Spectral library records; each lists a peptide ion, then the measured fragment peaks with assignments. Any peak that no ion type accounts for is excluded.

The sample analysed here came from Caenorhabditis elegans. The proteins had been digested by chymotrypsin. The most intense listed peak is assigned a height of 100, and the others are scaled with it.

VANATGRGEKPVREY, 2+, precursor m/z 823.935
> (143.118 18) = a2
> (171.113 21) = b2
> (257.124 18) = ANA internal
> (285.156 47) = b3
> (356.194 18) = b4
> (467.224 32) = y3
> (660.362 19) = b13-NH3++
> (663.349 63) = y5
> (673.349 29) = y12-NH3++
> (681.857 21) = y12++
> (724.888 19) = b14-NH3++
> (730.370 45) = y13-NH3++
> (765.889 19) = y14-NH3++
> (791.441 86) = y6
> (814.931 77) = precursor-H2O++
> (828.430 38) = a9
> (856.427 72) = b9
> (977.507 81) = y8
> (984.524 60) = b10
> (1173.604 46) = y10-NH3
> (1274.650 54) = y11-NH3
> (1336.746 100) = b13
> (1345.686 25) = y12-NH3
> (1437.797 50) = a14
> (1459.732 28) = y13-NH3
> (1465.788 67) = b14
ID confidence: 0.99

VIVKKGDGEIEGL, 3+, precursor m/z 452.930
> (132.102 57) = y1
> (169.061 3) = GE-H2O internal
> (171.113 6) = y2-H2O
> (185.165 100) = a2
> (187.072 10) = GE internal
> (189.124 48) = y2
> (213.160 46) = b2
> (215.140 5) = EI-CO internal
> (228.171 8) = VK internal
> (243.135 4) = EI internal
> (257.198 3) = KK internal
> (300.156 5) = y3-H2O
> (312.229 3) = b3
> (359.121 4) = GDGE internal
> (740.470 2) = b7
> (898.539 7) = a9
> (908.522 3) = b9-H2O
> (926.534 21) = b9
> (1011.623 18) = a10
> (1039.625 3) = b10
ID confidence: 0.99